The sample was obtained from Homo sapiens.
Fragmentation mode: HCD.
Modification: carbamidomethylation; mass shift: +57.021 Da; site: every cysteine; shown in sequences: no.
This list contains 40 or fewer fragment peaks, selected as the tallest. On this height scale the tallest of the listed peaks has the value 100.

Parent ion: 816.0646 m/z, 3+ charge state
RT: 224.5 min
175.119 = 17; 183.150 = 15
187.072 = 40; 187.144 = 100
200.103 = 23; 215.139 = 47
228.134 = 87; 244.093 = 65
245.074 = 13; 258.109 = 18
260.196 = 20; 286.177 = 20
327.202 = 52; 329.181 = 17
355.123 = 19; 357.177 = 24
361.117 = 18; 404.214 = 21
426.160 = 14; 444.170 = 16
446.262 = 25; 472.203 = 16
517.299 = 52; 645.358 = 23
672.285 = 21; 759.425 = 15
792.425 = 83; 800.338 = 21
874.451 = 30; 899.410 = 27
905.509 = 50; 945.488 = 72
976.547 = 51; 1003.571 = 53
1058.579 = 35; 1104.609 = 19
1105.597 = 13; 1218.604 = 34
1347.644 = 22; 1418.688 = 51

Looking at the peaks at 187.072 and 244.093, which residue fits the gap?
Spacing 57.021 -> glycine (G), residue mass 57.021.

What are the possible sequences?
DAGIDEAQVEQDAQALFQAGELK (confident)

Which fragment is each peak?
ion	m/z
y2	260.196
y4	446.262
y5	517.299
y6	645.358
y7	792.425
y8	905.509
y9	976.547
y10	1104.609
b2	187.072
b3	244.093
b4	357.177
b5	472.203
b7	672.285
b8	800.338
b9	899.410
a4	329.181
internal-AGE	258.109
internal-DEAQ	444.170

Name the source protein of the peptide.
Annexin A5 (ANXA5, P08758), residues 164 to 186.

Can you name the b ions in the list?
b2, b3, b4, b5, b7, b8 and b9.